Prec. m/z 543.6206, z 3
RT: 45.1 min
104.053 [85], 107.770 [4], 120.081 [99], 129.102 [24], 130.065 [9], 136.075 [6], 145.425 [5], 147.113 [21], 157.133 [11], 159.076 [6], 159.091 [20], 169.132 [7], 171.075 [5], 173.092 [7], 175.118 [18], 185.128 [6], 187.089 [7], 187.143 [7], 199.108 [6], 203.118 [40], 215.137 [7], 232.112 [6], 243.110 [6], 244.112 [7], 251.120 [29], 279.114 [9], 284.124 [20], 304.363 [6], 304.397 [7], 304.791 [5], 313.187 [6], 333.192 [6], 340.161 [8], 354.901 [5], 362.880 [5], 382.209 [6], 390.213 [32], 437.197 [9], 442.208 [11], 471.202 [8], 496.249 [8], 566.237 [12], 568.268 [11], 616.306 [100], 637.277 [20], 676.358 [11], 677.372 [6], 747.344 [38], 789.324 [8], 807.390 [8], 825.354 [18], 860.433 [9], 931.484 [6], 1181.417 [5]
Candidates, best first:
#1 ASLNAGAIAIMPEGWK [0.99]
Mods: none
Chemical formula: C73H117N19O21S
Calculated monoisotopic mass: 1627.8392 Da
Cleavages seen: 7 of 15
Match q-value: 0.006
Neutral mass: 1627.840 Da
Residues whose order the peaks leave open: A1-S2, L3-A9, P12-E13
Assigned peaks: 616.306: y5, 104.053: Imm-M, 747.344: y6, 390.213: y3, 129.102: y1-H2O, 147.113: y1, 284.124: internal-PEG, 159.091: Imm-W, 568.268: b7-NH3, 157.133: internal-AI-CO, 860.433: y7, 496.249: b6-H2O, 185.128: internal-AI, 159.076: b2, 333.192: y2, 243.110: internal-NAG, 313.187: internal-AGAI

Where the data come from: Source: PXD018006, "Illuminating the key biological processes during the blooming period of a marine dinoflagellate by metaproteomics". Sample species: Prorocentrum donghaiense. Protein cleavage by trypsin. Setup: Q Exactive HF, HCD.